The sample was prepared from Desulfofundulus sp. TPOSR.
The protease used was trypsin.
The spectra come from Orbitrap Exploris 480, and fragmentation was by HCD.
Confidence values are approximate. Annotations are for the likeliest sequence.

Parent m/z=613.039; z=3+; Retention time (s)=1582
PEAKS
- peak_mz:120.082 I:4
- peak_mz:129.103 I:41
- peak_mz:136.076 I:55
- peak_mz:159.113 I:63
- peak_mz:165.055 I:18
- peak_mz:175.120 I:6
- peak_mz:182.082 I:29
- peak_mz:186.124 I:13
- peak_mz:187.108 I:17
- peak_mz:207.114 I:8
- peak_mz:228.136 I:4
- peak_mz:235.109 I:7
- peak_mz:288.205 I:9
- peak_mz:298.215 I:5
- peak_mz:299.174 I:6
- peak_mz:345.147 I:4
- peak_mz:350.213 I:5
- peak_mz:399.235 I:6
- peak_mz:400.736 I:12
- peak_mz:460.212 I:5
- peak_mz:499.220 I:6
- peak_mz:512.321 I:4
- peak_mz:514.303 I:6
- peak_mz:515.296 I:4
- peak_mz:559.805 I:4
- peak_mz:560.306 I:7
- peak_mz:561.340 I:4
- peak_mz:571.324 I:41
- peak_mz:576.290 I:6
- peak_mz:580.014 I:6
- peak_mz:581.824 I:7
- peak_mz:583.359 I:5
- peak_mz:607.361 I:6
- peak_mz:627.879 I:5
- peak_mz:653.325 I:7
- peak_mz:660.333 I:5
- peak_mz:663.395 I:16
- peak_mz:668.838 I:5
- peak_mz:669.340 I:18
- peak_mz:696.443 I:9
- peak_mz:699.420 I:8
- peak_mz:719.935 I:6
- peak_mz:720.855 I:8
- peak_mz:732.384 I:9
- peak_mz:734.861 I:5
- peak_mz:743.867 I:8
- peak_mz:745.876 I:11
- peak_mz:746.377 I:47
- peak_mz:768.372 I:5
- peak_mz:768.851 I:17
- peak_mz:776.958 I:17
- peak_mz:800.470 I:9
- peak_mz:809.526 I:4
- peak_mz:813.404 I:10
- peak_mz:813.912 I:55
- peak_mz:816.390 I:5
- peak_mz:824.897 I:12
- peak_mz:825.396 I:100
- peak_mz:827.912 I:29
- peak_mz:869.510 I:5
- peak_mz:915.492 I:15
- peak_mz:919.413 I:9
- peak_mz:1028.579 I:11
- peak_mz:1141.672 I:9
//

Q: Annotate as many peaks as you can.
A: y1 = 175.120; y2 = 288.205; y4 = 514.303; y5 = 571.324; y6 = 699.420; y6^2 = 350.213; y7 = 800.470; y7^2 = 400.736; y8 = 915.492; y9 = 1028.579; y10 = 1141.672; y11^2 = 627.879; y12^2 = 663.395; y13^2 = 719.935; y14^2 = 776.958; y16^2 = 869.510; y16^3 = 580.014; b4 = 399.235; b5 = 512.321; b6 = 583.359; b7 = 696.443; b8 = 809.526; b11-NH3^2 = 561.340; a2 = 129.103; precursor-NH3^3 = 607.361; internal IAI = 298.215; internal NIA = 299.174

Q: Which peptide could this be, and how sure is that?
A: VGKNIAILLDTKGPEIR (0.99)